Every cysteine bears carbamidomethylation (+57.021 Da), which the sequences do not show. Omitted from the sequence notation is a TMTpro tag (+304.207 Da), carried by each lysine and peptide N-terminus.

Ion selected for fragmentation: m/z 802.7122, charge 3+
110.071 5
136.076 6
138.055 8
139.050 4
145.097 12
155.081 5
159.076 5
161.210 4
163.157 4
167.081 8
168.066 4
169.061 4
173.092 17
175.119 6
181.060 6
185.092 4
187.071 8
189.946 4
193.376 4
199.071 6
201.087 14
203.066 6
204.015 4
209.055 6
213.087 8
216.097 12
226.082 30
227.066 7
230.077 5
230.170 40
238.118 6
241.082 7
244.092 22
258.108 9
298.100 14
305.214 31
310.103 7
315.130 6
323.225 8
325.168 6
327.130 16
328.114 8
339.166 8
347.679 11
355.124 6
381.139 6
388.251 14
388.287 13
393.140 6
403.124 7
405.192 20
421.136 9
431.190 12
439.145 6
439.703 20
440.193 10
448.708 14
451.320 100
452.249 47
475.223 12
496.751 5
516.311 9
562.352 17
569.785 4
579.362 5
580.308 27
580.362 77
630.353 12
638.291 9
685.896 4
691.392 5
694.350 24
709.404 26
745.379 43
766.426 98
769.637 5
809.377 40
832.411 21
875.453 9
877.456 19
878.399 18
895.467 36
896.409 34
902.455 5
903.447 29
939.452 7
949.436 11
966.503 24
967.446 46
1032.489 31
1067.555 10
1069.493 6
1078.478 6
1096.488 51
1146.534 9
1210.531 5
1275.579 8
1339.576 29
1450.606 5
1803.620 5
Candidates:
- M[Oxidation]QNDSAENETAEGEEK: 99%
Chemical formula: C84[13C]14H158N22[15N]4O41S
Matched intensity: 71%
Backbone bonds with an ion: 15 of 15
Taxon: Mus musculus
Observed mass: 2405.115 Da
Annotated peaks:
  145.097 TA-28 internal
  155.081 TA-18 internal
  159.076 SA internal
  169.061 EG-18 internal
  173.092 TA internal
  187.071 EG internal
  201.087 AE internal
  203.066 DS internal
  216.097 EN-28 internal
  226.082 EN-18 internal
  230.077 ND internal
  244.092 EN internal
  258.108 AEG internal
  305.214 cleaved tag
  315.130 AEN internal
  451.320 y1
  452.249 b1
  516.311 b2-64
  562.352 y2-18
  580.308 b2
  580.362 y2
  630.353 b3-64
  691.392 y3-18
  694.350 b3
  709.404 y3
  745.379 b4-64
  766.426 y4
  809.377 b4
  832.411 b5-64
  877.456 y5-18
  878.399 b5-18
  895.467 y5
  896.409 b5
  903.447 b6-64
  939.452 a6
  949.436 b6-18
  966.503 y6
  967.446 b6
  1032.489 b7-64
  1067.555 y7
  1078.478 b7-18
  1096.488 b7
  1146.534 b8-64
  1210.531 b8
  1275.579 b9-64
  1339.576 b9

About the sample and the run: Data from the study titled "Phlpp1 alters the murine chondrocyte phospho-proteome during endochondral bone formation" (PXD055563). Sample: Mus musculus. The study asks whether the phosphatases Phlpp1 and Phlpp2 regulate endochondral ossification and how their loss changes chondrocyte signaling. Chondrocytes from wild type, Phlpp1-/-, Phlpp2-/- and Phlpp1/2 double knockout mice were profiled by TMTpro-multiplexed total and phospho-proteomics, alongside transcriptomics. The sample: material: chondrocytes; extract: total protein (unenriched); fraction: 05. The peptides result from digestion with trypsin. Run on Orbitrap Fusion Lumos.